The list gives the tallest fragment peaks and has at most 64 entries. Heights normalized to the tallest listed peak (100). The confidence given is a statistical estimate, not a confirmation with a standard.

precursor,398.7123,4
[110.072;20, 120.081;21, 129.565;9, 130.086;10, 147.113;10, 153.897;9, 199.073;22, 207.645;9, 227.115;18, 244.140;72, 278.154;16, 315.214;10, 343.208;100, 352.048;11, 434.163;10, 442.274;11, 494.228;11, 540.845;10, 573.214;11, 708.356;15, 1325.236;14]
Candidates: {"SRVVSAFHTISEMK": "99%"}
Calculated mass: 1590.8188 Da
Explained intensity: 75%
Cleavages seen: 7 of 13
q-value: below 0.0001
Protein match: Putative NADPH-dependent F420 reductase (NVIE_027500, A0A060HVF9)
Neutral mass: 1590.820 Da
Order not shown by the fragments: S1-R2, S5-H8, T9-I10, S11-E12
Fragment annotation: immonium H 110.072, immonium F 120.081, y1-NH3 130.086, y1 147.113, b2-NH3 227.115, b2 244.140, y2 278.154, a3 315.214, b3 343.208, b4 442.274, y4 494.228, y6 708.356

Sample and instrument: In terms of species, the sample is from Nitrososphaera viennensis EN76. The study examines how the soil ammonia-oxidizing archaeon Nitrososphaera viennensis responds to copper limitation induced by the chelator TETA. Transcriptomics compared copper-limited and copper-replete cultures. Proteomics covered only two copper-limited cultures harvested on day 13, with no control proteomes. Sample conditions: strain: EN76; material: cells; treatment: copper limitation (TETA chelator); time: 13 days; extract: TRIzol protein extract. Peptides were produced with trypsin as the protease. For these measurements the instrument was Q Exactive Plus. Where isotope peaks gave a fragment's charge, it was converted to its singly charged m/z.